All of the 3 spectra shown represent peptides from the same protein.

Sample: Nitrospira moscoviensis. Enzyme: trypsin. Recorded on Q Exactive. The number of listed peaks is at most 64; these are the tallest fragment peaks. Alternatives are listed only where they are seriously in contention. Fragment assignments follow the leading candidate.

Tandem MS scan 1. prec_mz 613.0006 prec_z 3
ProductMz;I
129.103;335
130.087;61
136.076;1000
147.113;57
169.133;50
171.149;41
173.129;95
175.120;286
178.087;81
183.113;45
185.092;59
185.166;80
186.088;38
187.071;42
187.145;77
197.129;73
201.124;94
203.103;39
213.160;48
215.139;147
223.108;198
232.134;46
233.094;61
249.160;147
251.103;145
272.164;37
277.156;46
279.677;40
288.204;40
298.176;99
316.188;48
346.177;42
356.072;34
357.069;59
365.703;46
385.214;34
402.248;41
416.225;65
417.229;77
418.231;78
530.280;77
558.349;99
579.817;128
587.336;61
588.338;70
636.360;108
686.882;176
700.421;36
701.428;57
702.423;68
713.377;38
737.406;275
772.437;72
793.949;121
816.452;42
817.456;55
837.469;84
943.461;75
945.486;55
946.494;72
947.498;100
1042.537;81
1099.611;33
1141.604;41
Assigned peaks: y1 = 175.120, y2 = 288.204, y3 = 402.248, y4 = 558.349, y4++ = 279.677, y6++ = 365.703, y9++ = 530.280, y10++ = 579.817, y11++ = 636.360, y12++ = 686.882, y13++ = 737.406, y14++ = 793.949, y15++ = 837.469, b2 = 251.103, y6-NH3 = 713.377, y8-NH3 = 943.461, y9-NH3 = 1042.537, y10-NH3 = 1141.604, b2-H2O = 233.094, b3-H2O = 346.177, a2 = 223.108, internal SI-CO = 173.129, internal SI-H2O = 183.113, internal TT-H2O = 185.092, internal LV-CO = 185.166, internal EG = 187.071, internal IT-CO = 187.145, internal IT-H2O = 197.129, internal SI = 201.124, internal TT = 203.103, internal LV = 213.160, internal IT = 215.139, internal ITT-H2O = 298.176, internal ITT = 316.188, Y immonium = 136.076
Leading candidate: YSITTLVVTEGDRNIR (99%)

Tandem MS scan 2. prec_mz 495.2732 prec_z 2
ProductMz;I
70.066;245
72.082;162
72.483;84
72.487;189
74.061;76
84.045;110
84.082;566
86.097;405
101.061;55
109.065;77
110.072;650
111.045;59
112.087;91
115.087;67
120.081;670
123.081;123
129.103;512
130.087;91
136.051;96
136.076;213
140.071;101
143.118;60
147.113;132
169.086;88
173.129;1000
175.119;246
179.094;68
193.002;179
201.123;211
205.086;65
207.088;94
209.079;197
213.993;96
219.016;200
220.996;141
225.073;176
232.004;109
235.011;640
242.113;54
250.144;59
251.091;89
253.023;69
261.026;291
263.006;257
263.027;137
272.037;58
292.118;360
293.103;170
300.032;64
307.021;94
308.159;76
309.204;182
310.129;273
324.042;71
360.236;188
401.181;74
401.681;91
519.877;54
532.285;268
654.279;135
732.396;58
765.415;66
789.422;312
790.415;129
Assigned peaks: y1 = 175.119, y3 = 360.236, y5 = 532.285, y7 = 732.396, y8 = 789.422, b2 = 201.123, a2 = 173.129, K-NH3 immonium = 84.082, L/I immonium = 86.097, R-NH3 immonium = 112.087
Leading candidate: SLGSLGDGKR (99%)

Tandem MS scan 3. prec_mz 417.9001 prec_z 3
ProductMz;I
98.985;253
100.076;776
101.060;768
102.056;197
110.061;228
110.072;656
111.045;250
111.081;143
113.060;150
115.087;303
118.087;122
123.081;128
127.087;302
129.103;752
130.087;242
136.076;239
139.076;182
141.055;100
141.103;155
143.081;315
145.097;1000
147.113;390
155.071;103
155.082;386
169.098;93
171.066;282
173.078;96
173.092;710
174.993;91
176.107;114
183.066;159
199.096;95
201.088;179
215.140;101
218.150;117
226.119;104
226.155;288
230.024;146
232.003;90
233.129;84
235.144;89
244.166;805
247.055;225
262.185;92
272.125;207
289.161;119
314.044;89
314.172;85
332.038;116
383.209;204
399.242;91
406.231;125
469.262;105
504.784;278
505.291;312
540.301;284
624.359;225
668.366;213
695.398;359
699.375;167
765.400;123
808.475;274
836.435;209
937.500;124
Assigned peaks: y1 = 147.113, y2 = 244.166, y5 = 624.359, y6 = 695.398, y7 = 808.475, y8++ = 469.262, y9++ = 504.784, y10++ = 540.301, b2 = 173.092, y1-H2O = 129.103, y1-NH3 = 130.087, y2-H2O = 226.155, b2-H2O = 155.082, b3-H2O = 226.119, a2 = 145.097, internal AAE = 272.125, internal AEL = 314.172, E immonium = 102.056, H immonium = 110.072
Leading candidate: ATAAELASRHPK (99%)

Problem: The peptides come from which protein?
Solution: D-arabinose 5-phosphate isomerase (kdsD, A0A0K2GFH1).

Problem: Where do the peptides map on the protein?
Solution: SLGSLGDGKR (22-31), ATAAELASRHPK (284-295), YSITTLVVTEGDRNIR (313-328).

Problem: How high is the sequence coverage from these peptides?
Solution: 38 of the 342 residues, or 11%.